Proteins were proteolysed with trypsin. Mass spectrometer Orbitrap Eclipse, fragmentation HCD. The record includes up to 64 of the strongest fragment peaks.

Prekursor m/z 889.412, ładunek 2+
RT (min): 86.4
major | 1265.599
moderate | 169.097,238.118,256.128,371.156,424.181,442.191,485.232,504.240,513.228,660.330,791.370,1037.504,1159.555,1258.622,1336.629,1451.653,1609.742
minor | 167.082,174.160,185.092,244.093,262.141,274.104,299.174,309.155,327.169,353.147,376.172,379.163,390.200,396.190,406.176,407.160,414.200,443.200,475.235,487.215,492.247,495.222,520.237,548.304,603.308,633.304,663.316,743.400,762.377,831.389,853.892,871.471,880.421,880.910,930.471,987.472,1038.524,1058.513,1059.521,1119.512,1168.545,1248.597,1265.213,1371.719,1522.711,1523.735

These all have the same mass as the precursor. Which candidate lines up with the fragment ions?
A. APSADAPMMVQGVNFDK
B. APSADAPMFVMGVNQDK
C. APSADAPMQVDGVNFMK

Option B: APSADAPMFVMGVNQDK.

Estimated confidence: 99%
What each peak is: 262.141 is y2, 390.200 is y3, 504.240 is y4, 603.308 is y5, 660.330 is y6, 791.370 is y7, 1037.504 is y9, 1168.545 is y10, 1265.599 is y11, 633.304 is y11 2+, 1336.629 is y12, 1451.653 is y13, 1522.711 is y14, 1609.742 is y15, 853.892 is y16 2+, 169.097 is b2, 256.128 is b3, 327.169 is b4, 442.191 is b5, 513.228 is b6, 987.472 is b10, 487.215 is y4-NH3, 238.118 is b3-H2O, 309.155 is b4-H2O, 424.181 is b5-H2O, 495.222 is b6-H2O, 414.200 is a5, 485.232 is a6, 880.421 is prec-H2O 2+, 880.910 is prec-NH3 2+, 167.082 is int(PS-H2O), 185.092 is int(PS), 244.093 is int(QD), 274.104 is int(SAD), 371.156 is int(PSAD), 475.235 is int(PMFV)